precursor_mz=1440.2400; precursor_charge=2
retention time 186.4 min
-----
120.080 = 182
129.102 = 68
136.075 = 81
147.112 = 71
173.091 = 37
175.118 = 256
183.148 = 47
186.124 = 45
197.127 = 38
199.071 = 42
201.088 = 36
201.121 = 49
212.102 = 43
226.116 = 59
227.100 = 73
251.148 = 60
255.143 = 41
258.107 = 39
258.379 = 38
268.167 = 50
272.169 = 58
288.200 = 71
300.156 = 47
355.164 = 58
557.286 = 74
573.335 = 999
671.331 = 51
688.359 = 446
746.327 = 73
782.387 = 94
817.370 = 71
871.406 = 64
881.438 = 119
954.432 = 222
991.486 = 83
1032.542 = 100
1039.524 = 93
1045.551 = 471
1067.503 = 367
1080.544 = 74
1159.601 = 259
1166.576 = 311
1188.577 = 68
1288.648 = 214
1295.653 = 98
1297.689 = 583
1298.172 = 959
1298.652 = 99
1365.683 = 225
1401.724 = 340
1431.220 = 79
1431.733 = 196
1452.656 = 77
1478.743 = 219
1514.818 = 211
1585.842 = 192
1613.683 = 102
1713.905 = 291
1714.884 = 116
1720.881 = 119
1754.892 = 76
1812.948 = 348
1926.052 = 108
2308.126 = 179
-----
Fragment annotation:
ion	m/z
y5	573.335
y23++	1297.689
y9	1045.551
y6	688.359
b10	1067.503
y16	1812.948
y12	1401.724
b11	1166.576
y15	1713.905
y10	1159.601
y1	175.118
b13	1365.683
b9	954.432
b14	1478.743
y11	1288.648
y13	1514.818
p-NH3++	1431.733
y14	1585.842
immonium F	120.080
b16	1720.881
y17	1926.052
immonium Y	136.075
p-H2O++	1431.220
b7	746.327
y2	288.200
b8	817.370
HL internal	251.148
y6-NH3	671.331
NP internal	212.102
AE-CO internal	173.091
AE internal	201.088
Top candidate: LGDPAEYAHLVQAIIENPFLN(+0.98)GEVIR
Match confidence: near certain
Formula: C131H203N33O40
Monoisotopic mass: 2878.4865 Da
Precursor mass error: -7.3 ppm
Backbone bonds with an ion: 16 of 25
From protein: 3-hydroxyacyl-CoA dehydrogenase type-2 (HSD17B10, Q99714)
Residues: 227-252
Stretches of unproven order: L1-D3, P4-Y7, P18-L20, G22-V24

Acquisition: Source organism: Homo sapiens. Recorded for this sample: run type: fraction series; strain: HEK293; material: cells; dose: 1 mg peptide; fraction: 01. Digestion was done with trypsin. Fragmented using HCD.